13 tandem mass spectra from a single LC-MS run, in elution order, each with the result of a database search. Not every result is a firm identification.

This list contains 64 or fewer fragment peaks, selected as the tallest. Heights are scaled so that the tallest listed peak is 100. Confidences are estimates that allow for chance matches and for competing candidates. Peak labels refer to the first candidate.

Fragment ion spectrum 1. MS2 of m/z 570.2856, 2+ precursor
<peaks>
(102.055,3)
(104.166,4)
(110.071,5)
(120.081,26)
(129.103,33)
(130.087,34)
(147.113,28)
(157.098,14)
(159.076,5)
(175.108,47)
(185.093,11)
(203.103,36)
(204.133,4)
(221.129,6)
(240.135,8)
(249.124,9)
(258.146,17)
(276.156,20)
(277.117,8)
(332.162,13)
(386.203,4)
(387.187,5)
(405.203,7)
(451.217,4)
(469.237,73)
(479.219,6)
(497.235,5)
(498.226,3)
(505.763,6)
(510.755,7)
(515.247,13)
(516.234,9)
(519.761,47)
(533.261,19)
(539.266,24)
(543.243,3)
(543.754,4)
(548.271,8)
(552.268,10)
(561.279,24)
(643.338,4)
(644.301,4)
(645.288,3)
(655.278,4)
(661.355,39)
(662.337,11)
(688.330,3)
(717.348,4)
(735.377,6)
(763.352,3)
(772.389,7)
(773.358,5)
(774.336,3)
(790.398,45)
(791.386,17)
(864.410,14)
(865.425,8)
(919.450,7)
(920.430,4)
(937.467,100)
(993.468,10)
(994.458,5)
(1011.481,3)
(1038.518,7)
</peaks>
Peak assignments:
| m/z | ion |
|---|---|
| 790.398 | y6 |
| 937.467 | y7 +F |
| 469.237 | y7++ |
| 1038.518 | y8 +T |
| 519.761 | y8++ |
| 203.103 | b2 +TT |
| 772.389 | y6-H2O |
| 387.187 | y6-NH3++ |
| 919.450 | y7-H2O |
| 510.755 | y8-H2O++ |
| 185.093 | b2-H2O |
| 332.162 | b3-H2O |
| 175.108 | a2 |
| 561.279 | prec-H2O++ |
| 221.129 | int TF-CO |
| 249.124 | int TF |
| 110.071 | H immonium |
| 120.081 | F immonium |
Assignment: TTFLDHFKM
Estimated confidence: very low, 30%

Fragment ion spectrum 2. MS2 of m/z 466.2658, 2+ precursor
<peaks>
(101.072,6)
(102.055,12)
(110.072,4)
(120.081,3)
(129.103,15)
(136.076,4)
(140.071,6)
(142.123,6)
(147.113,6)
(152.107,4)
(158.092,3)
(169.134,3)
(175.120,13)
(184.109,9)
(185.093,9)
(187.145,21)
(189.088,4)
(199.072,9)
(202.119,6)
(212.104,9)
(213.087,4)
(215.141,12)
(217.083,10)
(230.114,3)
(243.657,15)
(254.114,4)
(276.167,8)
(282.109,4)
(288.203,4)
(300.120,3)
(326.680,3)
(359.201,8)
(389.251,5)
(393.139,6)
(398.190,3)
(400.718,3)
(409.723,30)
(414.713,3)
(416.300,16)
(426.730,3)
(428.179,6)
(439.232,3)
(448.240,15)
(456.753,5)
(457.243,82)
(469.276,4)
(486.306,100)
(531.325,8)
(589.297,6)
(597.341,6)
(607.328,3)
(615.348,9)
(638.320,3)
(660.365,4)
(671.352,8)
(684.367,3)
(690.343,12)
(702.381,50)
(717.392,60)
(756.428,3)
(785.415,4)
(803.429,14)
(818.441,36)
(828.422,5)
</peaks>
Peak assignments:
| m/z | ion |
|---|---|
| 147.113 | y1 +K |
| 416.300 | y3 +LR |
| 531.325 | y4 +D |
| 660.365 | y5 +E |
| 717.392 | y6 +G |
| 359.201 | y6++ |
| 818.441 | y7 +T |
| 409.723 | y7++ |
| 215.141 | b2 +LT |
| 785.415 | b7 |
| 129.103 | y1-H2O |
| 400.718 | y7-H2O++ |
| 187.145 | a2 |
| 102.055 | E immonium |
Assignment: LTGEDLRK
Estimated confidence: high, 95%
Modifications: none
Share of listed intensity explained: 31%
Bond coverage: 6 of 7
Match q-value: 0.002
Likely interfering peptide: QTSEPLTR, charge 2, m/z 466.25; its peaks: y1 175.120, b2 230.114, y2 276.167, y3 389.251, y4 486.306, y5 615.348, y6 702.381, y7 803.429

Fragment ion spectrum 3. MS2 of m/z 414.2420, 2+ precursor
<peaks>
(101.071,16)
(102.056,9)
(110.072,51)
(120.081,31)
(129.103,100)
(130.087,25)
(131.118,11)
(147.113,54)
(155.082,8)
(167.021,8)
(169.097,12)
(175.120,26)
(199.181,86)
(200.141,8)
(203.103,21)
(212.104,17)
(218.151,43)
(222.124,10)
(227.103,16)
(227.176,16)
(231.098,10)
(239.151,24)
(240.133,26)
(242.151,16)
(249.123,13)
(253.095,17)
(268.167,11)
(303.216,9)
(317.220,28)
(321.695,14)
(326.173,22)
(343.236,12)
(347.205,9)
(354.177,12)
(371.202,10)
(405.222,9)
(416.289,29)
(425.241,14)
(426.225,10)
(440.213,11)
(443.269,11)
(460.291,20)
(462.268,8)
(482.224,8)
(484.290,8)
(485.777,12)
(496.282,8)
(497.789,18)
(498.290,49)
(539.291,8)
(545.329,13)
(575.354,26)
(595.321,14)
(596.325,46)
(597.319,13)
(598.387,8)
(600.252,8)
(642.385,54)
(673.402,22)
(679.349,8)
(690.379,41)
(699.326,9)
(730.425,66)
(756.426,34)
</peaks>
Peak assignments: nothing assigned
Assignment: none found
A peptide near this m/z would explain some peaks: LLQKNPEVVAK, charge 3, m/z 413.59; its peaks: y1 147.113, y2 218.151, b2 227.176, y3 317.220, y4 416.289, y5 545.329, y6 642.385, y7 756.426

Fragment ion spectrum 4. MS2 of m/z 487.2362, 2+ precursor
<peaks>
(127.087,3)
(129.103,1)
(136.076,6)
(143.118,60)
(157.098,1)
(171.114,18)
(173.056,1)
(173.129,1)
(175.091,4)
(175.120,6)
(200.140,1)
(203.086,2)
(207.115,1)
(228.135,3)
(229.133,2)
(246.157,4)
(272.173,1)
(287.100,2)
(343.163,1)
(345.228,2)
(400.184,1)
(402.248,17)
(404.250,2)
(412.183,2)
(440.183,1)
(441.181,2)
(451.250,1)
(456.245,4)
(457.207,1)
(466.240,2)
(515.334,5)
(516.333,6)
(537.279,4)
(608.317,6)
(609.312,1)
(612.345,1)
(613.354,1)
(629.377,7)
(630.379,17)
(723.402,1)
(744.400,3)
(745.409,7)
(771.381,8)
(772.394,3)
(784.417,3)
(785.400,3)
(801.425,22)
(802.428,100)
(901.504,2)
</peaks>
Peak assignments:
| m/z | ion |
|---|---|
| 175.120 | y1 +R |
| 466.240 | y3 +YQ |
| 537.279 | y4 +A |
| 608.317 | y5 +A |
| 771.381 | y6 +Y |
| 203.086 | b2 +AM |
| 175.091 | a2 |
| 136.076 | Y immonium |
Assignment: AMYAAYQR
Estimated confidence: high, 90%
Modifications: none
Share of listed intensity explained: 11%
Bond coverage: 5 of 7
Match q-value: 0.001
Likely interfering peptide: AVGDNLGVAR, charge 2, m/z 486.27; its peaks: b2 171.114, b3 228.135, y2 246.157, b4 343.163, y3 345.228, y4 402.248, b5 457.207, y5 515.334, y6 629.377, y7 744.400, y8 801.425

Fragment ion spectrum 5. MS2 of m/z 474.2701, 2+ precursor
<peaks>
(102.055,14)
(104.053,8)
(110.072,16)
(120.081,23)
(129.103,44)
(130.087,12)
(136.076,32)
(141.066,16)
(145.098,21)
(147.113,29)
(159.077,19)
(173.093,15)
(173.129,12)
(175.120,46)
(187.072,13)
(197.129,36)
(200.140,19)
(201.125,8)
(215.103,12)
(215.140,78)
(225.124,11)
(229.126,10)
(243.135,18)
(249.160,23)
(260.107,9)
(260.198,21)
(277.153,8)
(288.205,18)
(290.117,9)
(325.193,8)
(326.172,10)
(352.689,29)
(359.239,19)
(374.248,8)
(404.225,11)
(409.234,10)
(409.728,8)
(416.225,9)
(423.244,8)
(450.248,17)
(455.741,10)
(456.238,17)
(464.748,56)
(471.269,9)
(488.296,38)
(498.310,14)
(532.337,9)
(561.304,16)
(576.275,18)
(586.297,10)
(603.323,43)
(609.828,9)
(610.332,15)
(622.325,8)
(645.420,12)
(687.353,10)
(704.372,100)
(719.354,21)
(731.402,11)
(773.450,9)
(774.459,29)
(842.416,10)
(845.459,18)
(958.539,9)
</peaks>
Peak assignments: nothing assigned
Assignment: no confident match

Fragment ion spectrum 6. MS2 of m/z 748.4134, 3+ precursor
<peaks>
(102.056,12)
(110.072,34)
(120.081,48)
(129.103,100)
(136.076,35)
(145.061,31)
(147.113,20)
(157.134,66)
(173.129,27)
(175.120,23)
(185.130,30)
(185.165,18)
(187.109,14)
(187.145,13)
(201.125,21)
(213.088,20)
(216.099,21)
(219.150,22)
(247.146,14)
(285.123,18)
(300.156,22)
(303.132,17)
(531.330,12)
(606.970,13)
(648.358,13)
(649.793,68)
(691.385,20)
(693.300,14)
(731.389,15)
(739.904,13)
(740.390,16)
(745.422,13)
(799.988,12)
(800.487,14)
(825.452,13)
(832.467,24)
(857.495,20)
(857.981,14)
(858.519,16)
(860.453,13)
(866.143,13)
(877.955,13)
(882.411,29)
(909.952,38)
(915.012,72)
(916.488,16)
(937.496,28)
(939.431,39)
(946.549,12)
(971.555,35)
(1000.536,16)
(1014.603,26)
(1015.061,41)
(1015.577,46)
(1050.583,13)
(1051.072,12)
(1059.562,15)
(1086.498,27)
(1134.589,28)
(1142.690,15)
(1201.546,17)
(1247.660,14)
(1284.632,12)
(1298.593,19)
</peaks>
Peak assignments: nothing assigned
Assignment: no peptide assigned

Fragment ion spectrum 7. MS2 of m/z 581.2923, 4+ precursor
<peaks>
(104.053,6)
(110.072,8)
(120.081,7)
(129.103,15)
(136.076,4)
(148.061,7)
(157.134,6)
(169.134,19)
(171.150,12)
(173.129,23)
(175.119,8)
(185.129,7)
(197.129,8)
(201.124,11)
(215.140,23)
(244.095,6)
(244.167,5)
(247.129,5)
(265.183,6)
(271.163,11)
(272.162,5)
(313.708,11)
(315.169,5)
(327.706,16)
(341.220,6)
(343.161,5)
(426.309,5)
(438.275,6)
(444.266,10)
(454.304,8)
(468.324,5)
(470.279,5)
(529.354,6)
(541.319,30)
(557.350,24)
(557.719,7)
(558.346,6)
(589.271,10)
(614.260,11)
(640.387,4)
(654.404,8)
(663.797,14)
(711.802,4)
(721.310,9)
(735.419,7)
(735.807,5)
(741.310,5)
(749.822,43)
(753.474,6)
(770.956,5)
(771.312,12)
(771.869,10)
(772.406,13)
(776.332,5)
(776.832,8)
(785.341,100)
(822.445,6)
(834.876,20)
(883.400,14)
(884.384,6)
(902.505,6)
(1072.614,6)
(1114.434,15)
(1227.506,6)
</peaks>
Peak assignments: nothing assigned
Assignment: unknown

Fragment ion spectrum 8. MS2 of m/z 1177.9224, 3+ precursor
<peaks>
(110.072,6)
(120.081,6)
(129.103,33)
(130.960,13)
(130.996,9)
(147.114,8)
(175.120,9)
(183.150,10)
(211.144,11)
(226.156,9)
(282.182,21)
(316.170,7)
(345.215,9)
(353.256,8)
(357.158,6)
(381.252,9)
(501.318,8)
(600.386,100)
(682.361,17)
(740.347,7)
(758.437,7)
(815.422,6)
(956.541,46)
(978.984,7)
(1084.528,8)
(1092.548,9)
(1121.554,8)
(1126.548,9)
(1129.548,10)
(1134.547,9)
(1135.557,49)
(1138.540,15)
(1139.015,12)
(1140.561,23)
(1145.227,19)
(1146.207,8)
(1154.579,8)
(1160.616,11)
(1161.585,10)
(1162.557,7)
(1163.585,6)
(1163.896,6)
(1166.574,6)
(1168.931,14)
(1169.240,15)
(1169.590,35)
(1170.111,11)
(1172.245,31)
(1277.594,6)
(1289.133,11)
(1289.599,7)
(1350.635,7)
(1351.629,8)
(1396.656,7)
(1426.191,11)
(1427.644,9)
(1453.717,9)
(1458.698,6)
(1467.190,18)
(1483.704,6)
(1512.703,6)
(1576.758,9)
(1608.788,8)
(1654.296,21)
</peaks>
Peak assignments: nothing assigned
Assignment: no reliable match

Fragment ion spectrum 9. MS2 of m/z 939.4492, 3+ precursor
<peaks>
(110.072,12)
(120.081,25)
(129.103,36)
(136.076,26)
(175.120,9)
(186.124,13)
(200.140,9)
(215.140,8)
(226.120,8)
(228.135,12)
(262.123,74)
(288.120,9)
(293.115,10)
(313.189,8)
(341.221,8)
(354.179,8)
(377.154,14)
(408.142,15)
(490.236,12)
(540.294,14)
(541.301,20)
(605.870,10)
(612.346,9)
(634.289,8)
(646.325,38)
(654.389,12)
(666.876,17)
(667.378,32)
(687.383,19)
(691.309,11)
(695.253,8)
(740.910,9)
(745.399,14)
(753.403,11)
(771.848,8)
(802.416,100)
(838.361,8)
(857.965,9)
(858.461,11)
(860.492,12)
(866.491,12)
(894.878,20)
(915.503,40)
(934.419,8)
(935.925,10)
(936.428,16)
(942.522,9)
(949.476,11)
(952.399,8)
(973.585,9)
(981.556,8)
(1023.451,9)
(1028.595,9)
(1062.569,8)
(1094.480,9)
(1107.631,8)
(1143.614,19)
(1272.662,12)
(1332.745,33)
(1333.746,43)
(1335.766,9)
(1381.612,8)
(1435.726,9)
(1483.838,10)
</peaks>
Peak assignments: nothing assigned
Assignment: none found

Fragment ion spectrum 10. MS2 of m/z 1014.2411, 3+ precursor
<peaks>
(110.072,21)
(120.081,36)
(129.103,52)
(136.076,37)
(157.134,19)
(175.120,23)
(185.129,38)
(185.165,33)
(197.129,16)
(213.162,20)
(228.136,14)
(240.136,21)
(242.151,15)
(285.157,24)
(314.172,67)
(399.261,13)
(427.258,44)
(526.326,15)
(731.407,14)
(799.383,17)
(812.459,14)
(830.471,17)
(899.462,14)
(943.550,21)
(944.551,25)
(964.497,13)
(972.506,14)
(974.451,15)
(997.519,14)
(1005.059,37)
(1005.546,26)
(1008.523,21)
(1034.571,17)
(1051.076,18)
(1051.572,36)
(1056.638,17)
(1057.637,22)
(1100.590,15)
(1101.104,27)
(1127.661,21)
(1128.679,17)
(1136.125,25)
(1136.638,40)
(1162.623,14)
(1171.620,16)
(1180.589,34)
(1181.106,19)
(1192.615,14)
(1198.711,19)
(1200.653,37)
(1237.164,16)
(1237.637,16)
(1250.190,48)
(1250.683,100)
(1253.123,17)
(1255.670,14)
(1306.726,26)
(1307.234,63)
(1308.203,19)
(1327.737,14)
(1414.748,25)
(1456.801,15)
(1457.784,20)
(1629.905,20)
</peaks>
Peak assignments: nothing assigned
Assignment: unidentified
A peptide near this m/z would explain some peaks: QGVLTAEEAAIIVDGLATVR, charge 2, m/z 1013.57; its peaks: y1 175.120, b3 285.157, y7 731.407, y8 830.471, y9 943.550, y10 1056.638, y12 1198.711, y14 1456.801

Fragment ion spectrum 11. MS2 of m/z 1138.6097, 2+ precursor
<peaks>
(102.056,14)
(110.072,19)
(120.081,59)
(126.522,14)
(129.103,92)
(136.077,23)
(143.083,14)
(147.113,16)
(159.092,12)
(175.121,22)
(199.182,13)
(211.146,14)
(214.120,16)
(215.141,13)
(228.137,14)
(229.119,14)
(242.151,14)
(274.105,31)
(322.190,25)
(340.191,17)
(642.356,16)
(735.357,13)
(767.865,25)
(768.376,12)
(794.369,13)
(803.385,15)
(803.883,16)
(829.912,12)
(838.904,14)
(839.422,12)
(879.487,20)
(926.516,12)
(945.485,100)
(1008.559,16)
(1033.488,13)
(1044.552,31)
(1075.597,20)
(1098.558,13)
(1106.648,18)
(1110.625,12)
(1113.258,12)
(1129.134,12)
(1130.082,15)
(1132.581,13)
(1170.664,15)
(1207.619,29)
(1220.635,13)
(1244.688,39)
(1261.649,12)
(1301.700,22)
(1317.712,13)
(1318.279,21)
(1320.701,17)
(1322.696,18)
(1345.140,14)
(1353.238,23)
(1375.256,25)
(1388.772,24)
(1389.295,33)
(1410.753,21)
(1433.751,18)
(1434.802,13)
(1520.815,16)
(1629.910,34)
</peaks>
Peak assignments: nothing assigned
Assignment: not identified

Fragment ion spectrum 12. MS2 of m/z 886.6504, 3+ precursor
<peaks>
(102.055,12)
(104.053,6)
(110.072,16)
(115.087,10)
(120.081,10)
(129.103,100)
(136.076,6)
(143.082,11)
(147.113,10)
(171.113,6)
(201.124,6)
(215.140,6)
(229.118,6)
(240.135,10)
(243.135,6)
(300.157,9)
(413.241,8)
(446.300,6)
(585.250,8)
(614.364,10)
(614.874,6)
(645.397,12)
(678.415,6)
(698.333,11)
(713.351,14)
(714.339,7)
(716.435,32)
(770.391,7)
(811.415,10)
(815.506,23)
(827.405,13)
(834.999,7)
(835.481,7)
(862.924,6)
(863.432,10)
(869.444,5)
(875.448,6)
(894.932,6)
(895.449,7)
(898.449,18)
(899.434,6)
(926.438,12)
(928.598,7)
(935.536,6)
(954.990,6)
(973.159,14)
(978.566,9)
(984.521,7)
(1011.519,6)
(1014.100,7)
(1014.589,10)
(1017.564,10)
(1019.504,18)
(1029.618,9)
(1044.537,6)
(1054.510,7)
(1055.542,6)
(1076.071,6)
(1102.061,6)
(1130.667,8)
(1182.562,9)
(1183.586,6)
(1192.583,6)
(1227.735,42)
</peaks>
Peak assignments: nothing assigned
Assignment: no confident match

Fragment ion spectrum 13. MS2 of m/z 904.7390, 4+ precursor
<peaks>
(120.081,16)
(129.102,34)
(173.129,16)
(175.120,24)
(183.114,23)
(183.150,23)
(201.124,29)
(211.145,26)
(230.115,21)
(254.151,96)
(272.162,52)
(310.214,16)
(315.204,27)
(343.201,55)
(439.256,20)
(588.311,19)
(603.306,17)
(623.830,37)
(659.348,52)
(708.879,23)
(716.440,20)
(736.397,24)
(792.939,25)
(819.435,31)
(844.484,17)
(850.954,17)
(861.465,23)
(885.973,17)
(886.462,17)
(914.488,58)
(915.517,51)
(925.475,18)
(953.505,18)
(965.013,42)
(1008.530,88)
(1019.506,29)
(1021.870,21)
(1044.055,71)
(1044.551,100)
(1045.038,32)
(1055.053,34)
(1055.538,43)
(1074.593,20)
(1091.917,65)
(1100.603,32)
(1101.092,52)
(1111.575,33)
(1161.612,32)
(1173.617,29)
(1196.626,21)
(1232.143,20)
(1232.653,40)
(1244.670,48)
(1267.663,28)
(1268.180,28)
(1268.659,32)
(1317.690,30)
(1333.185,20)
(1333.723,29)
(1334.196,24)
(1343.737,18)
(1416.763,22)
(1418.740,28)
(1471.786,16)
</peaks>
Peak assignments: nothing assigned
Assignment: unidentified

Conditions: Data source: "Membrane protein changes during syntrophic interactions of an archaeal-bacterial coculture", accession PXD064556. Species listed for the study: Nitratidesulfovibrio vulgaris str. Hildenborough and Methanococcus maripaludis S2. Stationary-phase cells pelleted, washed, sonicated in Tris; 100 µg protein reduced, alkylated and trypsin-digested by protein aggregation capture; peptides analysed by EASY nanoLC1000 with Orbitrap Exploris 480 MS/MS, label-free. Sample details: material: whole cells; medium: CCMA medium, anaerobic, 37 °C; time: stationary phase. The sample was digested using trypsin. Instrument = Orbitrap Exploris 480; fragmentation = HCD.